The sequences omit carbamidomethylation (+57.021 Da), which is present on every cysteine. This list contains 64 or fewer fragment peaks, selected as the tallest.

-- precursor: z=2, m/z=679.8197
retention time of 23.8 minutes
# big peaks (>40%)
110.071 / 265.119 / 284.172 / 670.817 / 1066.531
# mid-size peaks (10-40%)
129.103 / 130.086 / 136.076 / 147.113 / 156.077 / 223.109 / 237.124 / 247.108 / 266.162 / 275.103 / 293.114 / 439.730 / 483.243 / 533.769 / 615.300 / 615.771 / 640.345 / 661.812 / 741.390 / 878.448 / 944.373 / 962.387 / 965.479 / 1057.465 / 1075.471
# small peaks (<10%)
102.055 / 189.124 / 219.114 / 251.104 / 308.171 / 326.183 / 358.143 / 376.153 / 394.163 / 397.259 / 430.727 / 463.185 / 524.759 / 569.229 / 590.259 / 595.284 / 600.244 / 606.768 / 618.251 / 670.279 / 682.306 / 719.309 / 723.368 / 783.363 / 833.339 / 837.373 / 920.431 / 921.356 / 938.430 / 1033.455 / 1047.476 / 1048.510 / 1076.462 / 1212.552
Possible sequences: {"(ac)-SYTSHTNEIHK": 0.99}
Modified residues: acetylation on the N-terminus; Calculated monoisotopic mass: 1357.6262 Da; Mass error: -1.0 ppm; Bonds covered: 10 of 10; From protein: Complement component C7 (C7, P10643); Taxon: Homo sapiens; Measured neutral mass: 1357.625 Da; Order taken from the database: none
Matched peaks: 102.055 is a1, 110.071 is imm(H), 129.103 is y1-H2O, 130.086 is y1-NH3, 136.076 is imm(Y), 147.113 is y1, 265.119 is a2, 266.162 is y2-H2O, 275.103 is b2-H2O, 284.172 is y2, 293.114 is b2, 376.153 is b3-H2O, 394.163 is b3, 397.259 is y3, 430.727 is y7-H2O++, 439.730 is y7++, 463.185 is b4-H2O, 483.243 is y8++, 524.759 is y9-H2O++, 533.769 is y9++, 590.259 is a5, 600.244 is b5-H2O, 606.768 is b10++, 615.300 is y10++, 618.251 is b5, 640.345 is y5, 670.817 is prec-H2O++, 719.309 is b6, 741.390 is y6, 833.339 is b7, 878.448 is y7, 944.373 is b8-H2O, 962.387 is b8, 965.479 is y8, 1047.476 is a9, 1048.510 is y9-H2O, 1057.465 is b9-H2O, 1066.531 is y9, 1075.471 is b9

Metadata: The sample was sourced from Homo sapiens. The protein sample was treated with trypsin for digestion. Fragmentation: HCD.